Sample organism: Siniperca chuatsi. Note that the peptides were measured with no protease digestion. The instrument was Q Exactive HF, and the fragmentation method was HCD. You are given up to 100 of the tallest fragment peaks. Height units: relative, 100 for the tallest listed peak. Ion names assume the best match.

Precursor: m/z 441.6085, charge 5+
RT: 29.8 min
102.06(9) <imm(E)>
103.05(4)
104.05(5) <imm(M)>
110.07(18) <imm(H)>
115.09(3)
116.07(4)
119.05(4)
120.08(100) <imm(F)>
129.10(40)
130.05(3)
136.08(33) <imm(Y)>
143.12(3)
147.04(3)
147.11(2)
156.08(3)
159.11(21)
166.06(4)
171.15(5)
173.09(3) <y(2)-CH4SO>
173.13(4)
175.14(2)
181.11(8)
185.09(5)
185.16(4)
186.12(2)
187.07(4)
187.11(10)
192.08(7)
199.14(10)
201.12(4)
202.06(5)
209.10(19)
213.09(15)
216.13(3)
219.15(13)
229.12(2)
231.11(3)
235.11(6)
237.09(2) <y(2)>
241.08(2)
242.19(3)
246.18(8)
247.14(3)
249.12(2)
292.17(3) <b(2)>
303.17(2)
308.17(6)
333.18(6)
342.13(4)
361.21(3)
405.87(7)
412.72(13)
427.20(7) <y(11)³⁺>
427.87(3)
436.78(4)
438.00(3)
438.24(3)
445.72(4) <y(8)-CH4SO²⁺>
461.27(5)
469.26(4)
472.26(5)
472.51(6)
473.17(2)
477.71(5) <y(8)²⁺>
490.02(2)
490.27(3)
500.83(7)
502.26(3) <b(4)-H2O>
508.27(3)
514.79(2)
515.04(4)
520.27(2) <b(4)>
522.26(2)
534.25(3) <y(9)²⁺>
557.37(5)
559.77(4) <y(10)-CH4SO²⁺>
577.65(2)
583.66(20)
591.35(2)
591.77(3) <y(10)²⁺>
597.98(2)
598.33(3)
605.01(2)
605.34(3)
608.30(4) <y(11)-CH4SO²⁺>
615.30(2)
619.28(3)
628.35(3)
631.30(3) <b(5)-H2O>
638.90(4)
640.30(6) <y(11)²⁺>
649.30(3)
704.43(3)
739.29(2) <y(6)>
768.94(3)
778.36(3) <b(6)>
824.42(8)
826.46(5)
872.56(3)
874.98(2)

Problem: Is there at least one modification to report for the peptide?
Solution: Yes, specifically oxidation on M17.

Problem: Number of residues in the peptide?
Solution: It has 18 residues.

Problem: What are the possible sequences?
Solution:
1. YKVEEEFPDLSKHNNHM(ox)A - 0.98

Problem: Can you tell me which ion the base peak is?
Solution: Assignment for m/z 120.08: imm(F), i.e. the immonium ion of phenylalanine.